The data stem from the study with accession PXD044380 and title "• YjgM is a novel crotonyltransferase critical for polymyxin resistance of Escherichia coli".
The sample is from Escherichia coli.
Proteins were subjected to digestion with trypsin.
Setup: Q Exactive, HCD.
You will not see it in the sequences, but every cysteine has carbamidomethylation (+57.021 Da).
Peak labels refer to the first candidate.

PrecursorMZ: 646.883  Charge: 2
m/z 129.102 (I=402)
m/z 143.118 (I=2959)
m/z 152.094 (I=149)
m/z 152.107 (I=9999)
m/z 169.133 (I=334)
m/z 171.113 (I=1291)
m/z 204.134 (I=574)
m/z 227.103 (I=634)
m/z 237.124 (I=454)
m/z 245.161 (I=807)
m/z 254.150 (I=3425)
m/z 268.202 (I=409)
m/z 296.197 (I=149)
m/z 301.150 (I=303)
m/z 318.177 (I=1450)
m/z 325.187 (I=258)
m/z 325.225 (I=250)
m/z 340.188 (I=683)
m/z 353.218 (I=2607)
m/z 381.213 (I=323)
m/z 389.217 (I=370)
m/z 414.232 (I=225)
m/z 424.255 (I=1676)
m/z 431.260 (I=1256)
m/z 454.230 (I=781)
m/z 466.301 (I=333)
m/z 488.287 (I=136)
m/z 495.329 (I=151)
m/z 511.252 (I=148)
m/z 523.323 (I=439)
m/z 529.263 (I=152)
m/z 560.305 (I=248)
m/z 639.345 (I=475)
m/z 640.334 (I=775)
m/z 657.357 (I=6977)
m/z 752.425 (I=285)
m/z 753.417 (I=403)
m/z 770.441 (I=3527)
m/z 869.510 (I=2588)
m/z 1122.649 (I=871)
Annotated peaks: 204.134 y2, 318.177 y3, 431.260 y4, 560.305 y5, 657.357 y6, 770.441 y7, 869.510 y8, 1122.649 y10, 171.113 b2, 424.255 b4, 523.323 b5, 129.102 y1-H2O, 301.150 y3-NH3, 414.232 y4-NH3, 639.345 y6-H2O, 640.334 y6-NH3, 752.425 y7-H2O, 753.417 y7-NH3, 143.118 a2, 495.329 a5, 227.103 int(PE), 254.150 int(GK(cr)), 268.202 int(K(cr)V-CO), 296.197 int(K(cr)V), 340.188 int(LPE), 353.218 int(VGK(cr)), 454.230 int(PELN), 466.301 int(GK(cr)VL), 511.252 int(PELNG)
Leading candidate: AVGK(cr)VLPELNGK - confident
Chemical formula: C59H101N15O17
Monoisotopic mass: 1291.7500 Da
Intensity explained: 73%
Bonds covered: 8 of 11
Protein match: Glyceraldehyde-3-phosphate dehydrogenase A (gapA, P0A9B4)
Residues: 214-225
Protein's organism: Escherichia coli
Neutral mass: 1291.751 Da